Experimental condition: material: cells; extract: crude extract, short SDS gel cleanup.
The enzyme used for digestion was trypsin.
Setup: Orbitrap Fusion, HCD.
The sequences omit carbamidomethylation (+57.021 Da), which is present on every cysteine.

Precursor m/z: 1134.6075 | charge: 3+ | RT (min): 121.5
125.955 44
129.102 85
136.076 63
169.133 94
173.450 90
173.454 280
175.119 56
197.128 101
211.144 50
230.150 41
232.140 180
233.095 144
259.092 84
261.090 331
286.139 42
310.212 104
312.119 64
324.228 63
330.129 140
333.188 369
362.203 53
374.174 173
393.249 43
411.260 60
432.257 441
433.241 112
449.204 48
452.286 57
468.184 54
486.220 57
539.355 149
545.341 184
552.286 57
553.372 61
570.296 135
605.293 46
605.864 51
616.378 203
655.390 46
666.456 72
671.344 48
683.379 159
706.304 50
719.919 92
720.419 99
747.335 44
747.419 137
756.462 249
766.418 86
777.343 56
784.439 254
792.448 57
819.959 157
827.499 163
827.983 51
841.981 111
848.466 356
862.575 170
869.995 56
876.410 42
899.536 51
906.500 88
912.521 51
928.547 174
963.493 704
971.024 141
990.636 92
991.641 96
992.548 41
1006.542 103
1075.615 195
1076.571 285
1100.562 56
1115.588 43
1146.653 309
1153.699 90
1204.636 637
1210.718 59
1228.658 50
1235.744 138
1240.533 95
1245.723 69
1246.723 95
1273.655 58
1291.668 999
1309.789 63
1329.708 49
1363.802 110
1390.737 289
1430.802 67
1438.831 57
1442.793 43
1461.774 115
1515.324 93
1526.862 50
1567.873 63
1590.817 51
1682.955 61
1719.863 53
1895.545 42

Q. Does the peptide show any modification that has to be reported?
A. None to report.

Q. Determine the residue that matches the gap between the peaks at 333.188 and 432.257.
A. The gap comes to 99.069. The residue that fits is valine (V), residue mass 99.068.

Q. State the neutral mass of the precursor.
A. From (m/z − 1.00728) × 3 we get 3400.801 Da.

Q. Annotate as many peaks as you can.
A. 175.119 y_1 +R; 232.140 y_2 +G; 333.188 y_3 +T; 432.257 y_4 +V; 545.341 y_5 +I; 616.378 y_6 +A; 747.419 y_7 +M; 848.466 y_8 +T; 963.493 y_9 +D; 1076.571 y_10 +I; 1204.636 y_12 +AG; 1291.668 y_13 +S; 1390.737 y_14 +V; 1461.774 y_15 +A; 1590.817 y_16 +E; 1719.863 y_17 +E; 261.090 b_2 +EM; 374.174 b_3 +L; 570.296 b_5 +PV; 683.379 b_6 +L; 912.521 b_8 +TK; 1235.744 b_11 +PLI; 1363.802 b_12 +Q; 1526.862 b_13 +Y; 792.448 b_14++ +G; 1682.955 b_15 +V; 841.981 b_15++; 906.500 b_16++ +E; 971.024 b_17++ +E; 1006.542 b_18++ +A; 1115.588 y_11-H2O; 1273.655 y_13-H2O; 552.286 b_5-H2O; 766.418 b_7-H2O; 992.548 b_9-NH3; 233.095 a_2; 655.390 a_6; 169.133 int PV-CO; 197.128 int PV; 211.144 int LP; 230.150 int TK; 259.092 int EE; 286.139 int GVE; 310.212 int LPV; 312.119 int EEA-H2O; 324.228 int PLI; 330.129 int EEA; 411.260 int PVLT; 449.204 int YGVE; 452.286 int PLIQ; 539.355 int PVLTK; 136.076 imm. Y

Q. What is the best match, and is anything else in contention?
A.
- EMLPVLTKPLIQYGVEEAVSAGIDTMAIVTGR 98%